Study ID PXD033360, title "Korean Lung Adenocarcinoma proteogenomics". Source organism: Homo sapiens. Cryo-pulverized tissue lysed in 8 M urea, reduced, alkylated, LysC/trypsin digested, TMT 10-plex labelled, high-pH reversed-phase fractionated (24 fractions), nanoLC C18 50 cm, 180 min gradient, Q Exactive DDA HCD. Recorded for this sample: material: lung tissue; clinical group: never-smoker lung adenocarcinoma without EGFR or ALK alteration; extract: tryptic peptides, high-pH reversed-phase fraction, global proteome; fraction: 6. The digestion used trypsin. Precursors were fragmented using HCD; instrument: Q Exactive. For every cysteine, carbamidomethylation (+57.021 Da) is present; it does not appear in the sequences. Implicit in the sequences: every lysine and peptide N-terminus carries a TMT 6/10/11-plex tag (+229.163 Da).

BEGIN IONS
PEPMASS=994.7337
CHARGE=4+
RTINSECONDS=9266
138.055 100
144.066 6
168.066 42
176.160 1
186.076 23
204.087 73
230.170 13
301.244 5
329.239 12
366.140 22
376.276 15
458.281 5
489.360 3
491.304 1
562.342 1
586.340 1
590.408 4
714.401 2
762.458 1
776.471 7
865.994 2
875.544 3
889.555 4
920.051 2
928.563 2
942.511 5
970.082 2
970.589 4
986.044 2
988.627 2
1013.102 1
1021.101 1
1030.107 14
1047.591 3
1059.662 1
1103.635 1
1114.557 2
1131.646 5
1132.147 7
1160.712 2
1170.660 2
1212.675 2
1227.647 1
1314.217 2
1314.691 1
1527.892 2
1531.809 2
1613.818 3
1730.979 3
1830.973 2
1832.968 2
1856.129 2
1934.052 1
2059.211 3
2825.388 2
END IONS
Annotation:
ion	m/z
y1	376.276
y2	489.360
y3	590.408
y5	776.471
y6	889.555
y7	988.627
y8	1059.662
y9	1160.712
y13	1527.892
b1	329.239
a1	301.244
HexNAc fragment oxonium	138.055
HexNAc fragment oxonium	144.066
HexNAc-2H2O oxonium	168.066
HexNAc-H2O oxonium	186.076
HexNAc oxonium	204.087
HexHexNAc oxonium	366.140
Y0²⁺	928.563
Y1²⁺	1030.107
Y2²⁺	1131.646
Y3²⁺	1212.675
Y0	1856.129
Y1	2059.211
whole tag	230.170
Y2²⁺ isotope	1132.147
Sequence: VPGNVTAVLGETLK plus an N-glycan near 2118 Da; its composition is open, taking the precursor as the M+2 isotope peak
Estimated confidence: 0.90
Observed mass: 3974.906 Da